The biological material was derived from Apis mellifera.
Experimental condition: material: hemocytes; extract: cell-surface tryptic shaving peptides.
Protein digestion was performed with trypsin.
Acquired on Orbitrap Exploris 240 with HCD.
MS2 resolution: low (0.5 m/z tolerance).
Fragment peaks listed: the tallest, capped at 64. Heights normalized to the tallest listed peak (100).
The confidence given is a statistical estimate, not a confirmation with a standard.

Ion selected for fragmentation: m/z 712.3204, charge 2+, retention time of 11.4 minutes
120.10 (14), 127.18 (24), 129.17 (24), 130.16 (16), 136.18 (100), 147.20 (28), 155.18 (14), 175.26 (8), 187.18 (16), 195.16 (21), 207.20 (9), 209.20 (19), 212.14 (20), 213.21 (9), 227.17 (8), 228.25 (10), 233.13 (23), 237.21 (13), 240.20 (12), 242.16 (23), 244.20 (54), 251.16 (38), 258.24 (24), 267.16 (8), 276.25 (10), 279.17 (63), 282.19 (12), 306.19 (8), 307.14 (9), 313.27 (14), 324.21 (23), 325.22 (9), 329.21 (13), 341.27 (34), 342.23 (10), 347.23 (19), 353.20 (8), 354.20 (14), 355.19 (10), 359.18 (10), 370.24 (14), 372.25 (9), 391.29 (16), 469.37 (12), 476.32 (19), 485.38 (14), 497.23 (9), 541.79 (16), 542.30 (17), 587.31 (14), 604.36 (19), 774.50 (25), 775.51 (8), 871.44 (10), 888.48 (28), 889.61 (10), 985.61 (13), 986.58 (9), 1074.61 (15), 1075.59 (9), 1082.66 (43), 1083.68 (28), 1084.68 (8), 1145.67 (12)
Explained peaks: 129.17 y(1)-H2O, 147.20 y(1), 251.16 a(2), 258.24 y(2)-H2O, 276.25 y(2), 279.17 b(2), 329.21 y(3)-H2O, 347.23 y(3), 476.32 y(4), 587.31 y(5)-NH3, 604.36 y(5), 774.50 y(7), 775.51 y(7) isotope, 871.44 y(8)-NH3, 888.48 y(8), 889.61 y(8) isotope, 1074.61 y(10), 1075.59 y(10) isotope, 1145.67 y(11)
Interpretation: YDAGENGLQEAEK
Confidence in the match: very high, 99%
Alternatives: none
Mods: none
Elemental formula: C59H90N16O25
Calculated mass: 1422.6263 Da
Explained intensity: 33%
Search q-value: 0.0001
From protein: Ubiquitin carboxyl-terminal hydrolase 7 (LOC409332, A0A7M7MQF9)
Stretches of unproven order: Y1-D2, G4-E5, G7-L8